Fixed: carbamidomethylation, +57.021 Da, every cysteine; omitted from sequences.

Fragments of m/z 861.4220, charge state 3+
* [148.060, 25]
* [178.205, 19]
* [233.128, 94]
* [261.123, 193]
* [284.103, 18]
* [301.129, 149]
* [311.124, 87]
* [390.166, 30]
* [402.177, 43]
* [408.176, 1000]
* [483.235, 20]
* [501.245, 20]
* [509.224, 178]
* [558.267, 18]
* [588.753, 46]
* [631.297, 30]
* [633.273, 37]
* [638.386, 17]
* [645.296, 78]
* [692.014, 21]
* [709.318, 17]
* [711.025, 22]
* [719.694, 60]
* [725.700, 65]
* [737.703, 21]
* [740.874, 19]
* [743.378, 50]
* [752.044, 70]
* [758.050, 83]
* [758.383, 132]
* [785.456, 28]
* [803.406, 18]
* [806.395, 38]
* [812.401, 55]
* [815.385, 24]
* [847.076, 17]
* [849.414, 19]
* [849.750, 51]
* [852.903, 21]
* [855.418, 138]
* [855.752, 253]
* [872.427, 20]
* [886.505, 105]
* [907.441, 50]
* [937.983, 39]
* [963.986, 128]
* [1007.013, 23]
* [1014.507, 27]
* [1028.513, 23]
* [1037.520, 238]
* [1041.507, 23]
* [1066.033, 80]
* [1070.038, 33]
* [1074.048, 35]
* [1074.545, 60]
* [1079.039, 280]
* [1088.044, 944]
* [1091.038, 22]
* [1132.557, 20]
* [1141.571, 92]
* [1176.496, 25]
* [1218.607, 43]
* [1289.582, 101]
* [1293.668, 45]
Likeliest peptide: YHTVGPHSCHIPKDLALFTPYE - confident, 99%
Formula: C119H172N30O33S; Calculated monoisotopic mass: 2581.2424 Da; Error: +0.7 ppm; Matched intensity: 76%; Bond coverage: 13 of 21
Interpreted peaks: 148.060 y1, 233.128 PY-CO internal, 261.123 PY internal, 301.129 b2, 311.124 y2, 390.166 y3-H2O, 402.177 b3, 408.176 y3, 483.235 b4-H2O, 501.245 b4, 509.224 y4, 558.267 b5, 588.753 b10²⁺, 638.386 PKDLAL internal, 645.296 b11²⁺, 815.385 b14²⁺, 855.418 parent-H2O³⁺, 855.752 parent-NH3³⁺, 907.441 b16²⁺, 963.986 b17²⁺, 1028.513 b18-H2O²⁺, 1037.520 b18²⁺, 1041.507 y18²⁺, 1079.039 b19-H2O²⁺, 1088.044 b19²⁺, 1091.038 y19²⁺, 1132.557 y20-H2O²⁺, 1141.571 y20²⁺, 1176.496 b10, 1289.582 b11, 1293.668 y11

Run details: Recorded for this sample: run type: standard. Fragmentation: HCD. Material: synthetic peptides.